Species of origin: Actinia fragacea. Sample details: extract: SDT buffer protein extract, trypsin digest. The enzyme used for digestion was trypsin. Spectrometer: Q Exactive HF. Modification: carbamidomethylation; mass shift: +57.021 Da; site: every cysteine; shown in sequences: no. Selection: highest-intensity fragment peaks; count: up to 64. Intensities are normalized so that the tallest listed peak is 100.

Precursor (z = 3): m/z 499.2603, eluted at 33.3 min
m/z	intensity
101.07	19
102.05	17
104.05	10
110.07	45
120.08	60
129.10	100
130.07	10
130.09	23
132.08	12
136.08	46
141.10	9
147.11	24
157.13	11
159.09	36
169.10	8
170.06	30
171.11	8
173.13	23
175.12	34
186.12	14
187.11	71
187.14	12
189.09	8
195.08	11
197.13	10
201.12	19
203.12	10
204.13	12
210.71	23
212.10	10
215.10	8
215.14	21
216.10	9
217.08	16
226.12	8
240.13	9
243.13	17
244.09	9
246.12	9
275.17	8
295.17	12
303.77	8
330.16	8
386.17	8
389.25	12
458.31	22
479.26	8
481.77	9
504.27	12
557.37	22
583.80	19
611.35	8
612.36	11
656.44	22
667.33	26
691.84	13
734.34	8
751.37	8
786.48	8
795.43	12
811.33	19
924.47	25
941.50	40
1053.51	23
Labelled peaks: {"175.12": "y1", "389.25": "y3", "504.27": "y4", "667.33": "y5", "795.43": "y6", "924.47": "y7", "1053.51": "y8", "583.80": "y9(2+)", "691.84": "y11(2+)", "201.12": "b2", "330.16": "b3", "186.12": "y3-18(2+)", "173.13": "a2", "102.05": "E immonium", "136.08": "Y immonium"}
Assignment: LSEIEEKYDLTR (confidence 99%)
Chemical formula: C65H106N16O24 | Mass error: +1.7 ppm | Cleavages seen: 10 of 11 | Protein match: Major antigen-like (LOC116302485, A0A6P8ILG1) | Protein positions: 2611-2622 | Order not fixed by the main ion series: L10-T11